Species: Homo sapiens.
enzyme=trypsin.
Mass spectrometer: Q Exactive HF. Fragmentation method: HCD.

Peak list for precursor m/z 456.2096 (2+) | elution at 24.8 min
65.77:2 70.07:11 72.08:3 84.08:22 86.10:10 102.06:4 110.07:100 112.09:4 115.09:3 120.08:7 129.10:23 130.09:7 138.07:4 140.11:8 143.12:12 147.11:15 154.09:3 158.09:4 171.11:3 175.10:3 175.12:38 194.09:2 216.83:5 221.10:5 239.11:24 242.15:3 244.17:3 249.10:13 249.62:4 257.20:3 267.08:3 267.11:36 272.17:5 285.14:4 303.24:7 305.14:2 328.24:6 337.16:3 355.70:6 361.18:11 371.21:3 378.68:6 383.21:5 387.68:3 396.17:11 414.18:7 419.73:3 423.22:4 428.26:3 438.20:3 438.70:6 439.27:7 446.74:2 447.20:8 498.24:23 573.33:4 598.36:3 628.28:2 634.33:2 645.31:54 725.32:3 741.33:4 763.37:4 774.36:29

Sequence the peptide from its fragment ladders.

Since the precursor at m/z 456.2096 has charge 2+, its neutral mass is 910.405 Da.

y series (read from the C-terminus; start 19.018, water plus a proton):
y1 175.12: +156.10 = R
y? 361.18: +186.06 = maybe W, or A + D, or E + G; order not shown
y? 498.24: +137.06 = H
y? 645.31: +147.07 = F
y? 774.36: +129.05 = E
Whole peptide (MH+) minus the last y ion: 137.05 = H

b fragments, read from the N-terminus, starting with one proton (1.007):
b2 267.11: +266.10 = maybe E + H; order not shown
b3 414.18: +147.07 = F

Combined: HEFH<186.06>R. These steps give only the mass of each gap.

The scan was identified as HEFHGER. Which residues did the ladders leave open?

GE accounts for the 186.06 gap (calc. 186.064).
Whole peptide: calculated 910.405 Da, measured 910.405.

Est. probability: 0.99
Matched peaks: 102.06 -> E immonium; 110.07 -> H immonium; 112.09 -> R-NH3 immonium; 120.08 -> F immonium; 158.09 -> y1-NH3; 175.12 -> y1; 239.11 -> a2; 249.10 -> b2-H2O; 249.62 -> y4²⁺; 267.11 -> b2; 285.14 -> internal FH; 361.18 -> y3; 378.68 -> y6-H2O²⁺; 387.68 -> y6²⁺; 396.17 -> b3-H2O; 414.18 -> b3; 447.20 -> prec-H2O²⁺; 498.24 -> y4; 628.28 -> y5-NH3; 645.31 -> y5; 774.36 -> y6